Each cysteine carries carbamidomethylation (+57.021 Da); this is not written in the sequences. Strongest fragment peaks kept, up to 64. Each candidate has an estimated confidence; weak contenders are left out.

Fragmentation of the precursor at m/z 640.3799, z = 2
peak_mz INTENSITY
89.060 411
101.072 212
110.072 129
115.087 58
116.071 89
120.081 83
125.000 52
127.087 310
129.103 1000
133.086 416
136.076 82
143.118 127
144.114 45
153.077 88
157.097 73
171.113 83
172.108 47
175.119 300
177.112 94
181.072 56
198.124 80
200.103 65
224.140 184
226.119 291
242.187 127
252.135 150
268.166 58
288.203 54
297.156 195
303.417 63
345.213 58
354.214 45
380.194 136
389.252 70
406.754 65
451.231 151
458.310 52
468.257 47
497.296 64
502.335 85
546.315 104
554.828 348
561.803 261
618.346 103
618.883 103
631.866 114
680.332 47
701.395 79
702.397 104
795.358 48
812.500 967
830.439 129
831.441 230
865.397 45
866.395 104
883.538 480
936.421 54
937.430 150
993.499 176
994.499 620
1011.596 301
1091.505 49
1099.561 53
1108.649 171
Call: [+43.0058]-KPQAPNVLTLR [60%]; else K[+43.0058]PQAPNVLTLR [30%]
The peaks do not settle the modification site.
Peaks accounted for, taking the likeliest candidate:
- y7, 812.500
- y8, 883.538
- y10 2+, 554.828
- y9, 1011.596
- y1, 175.119
- Imm-Q, 101.072
- internal PQA, 297.156
- y10, 1108.649
- b4-NH3, 451.231
- b2-NH3, 252.135
- b3-NH3, 380.194
- p-NH3 2+, 631.866
- y10-NH3 2+, 546.315
- y4, 502.335
- y3, 389.252
- y7 2+, 406.754
- y9-H2O 2+, 497.296
- y2, 288.203
- b1, 172.108
- b4, 468.257
- a1, 144.114

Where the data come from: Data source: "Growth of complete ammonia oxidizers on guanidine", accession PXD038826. This sample is of Candidatus Nitrospira inopinata origin. Proteomics of the comammox bacterium Nitrospira inopinata grown on guanidine or ammonium as sole substrate. The design compares protein expression between the two substrate treatments, with replicate cultures. Digestion protease: trypsin. The fragmentation method was HCD, and the measurements were made on Q Exactive HF.